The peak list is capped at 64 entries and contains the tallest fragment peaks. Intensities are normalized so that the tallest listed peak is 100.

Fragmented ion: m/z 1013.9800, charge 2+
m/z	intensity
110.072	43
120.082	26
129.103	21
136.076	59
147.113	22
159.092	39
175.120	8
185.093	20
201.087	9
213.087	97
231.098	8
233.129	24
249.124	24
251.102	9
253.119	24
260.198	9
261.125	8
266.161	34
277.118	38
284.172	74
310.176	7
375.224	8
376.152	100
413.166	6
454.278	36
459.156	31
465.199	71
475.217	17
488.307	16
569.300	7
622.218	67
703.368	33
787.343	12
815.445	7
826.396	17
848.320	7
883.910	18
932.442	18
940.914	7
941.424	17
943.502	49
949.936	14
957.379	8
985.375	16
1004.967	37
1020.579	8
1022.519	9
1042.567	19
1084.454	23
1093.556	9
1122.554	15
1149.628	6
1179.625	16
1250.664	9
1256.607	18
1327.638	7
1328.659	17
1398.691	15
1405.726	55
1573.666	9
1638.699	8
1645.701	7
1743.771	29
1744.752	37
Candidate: YPDMDPEHVGAFVDAVHK
P(correct): 90%
Mods: none | Elemental formula: C91H131N23O28S | Calculated mass: 2025.9255 Da | Error: +9.9 ppm | Bond coverage: 12 of 17
Ions assigned: 110.072 (imm H) | 120.082 (imm F) | 129.103 (y1-H2O+) | 136.076 (imm Y) | 147.113 (y1+) | 185.093 (internal-PD-CO) | 213.087 (internal-PD) | 233.129 (a2+) | 261.125 (b2+) | 266.161 (y2-H2O+) | 284.172 (y2+) | 376.152 (b3+) | 454.278 (y4+) | 459.156 (internal-PDMD) | 569.300 (y5+) | 622.218 (b5+) | 703.368 (y13++) | 787.343 (b14++) | 815.445 (y7+) | 826.396 (y15++) | 848.320 (b7+) | 883.910 (y16++) | 932.442 (y17++) | 940.914 (b17++) | 943.502 (y9+) | 957.379 (a8+) | 985.375 (b8+) | 1004.967 (precursor-H2O++) | 1042.567 (y10+) | 1084.454 (b9+) | 1179.625 (y11+) | 1405.726 (y13+) | 1573.666 (b14+) | 1743.771 (b16+)

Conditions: The sample was prepared from Homo sapiens. Fragmentation type: HCD.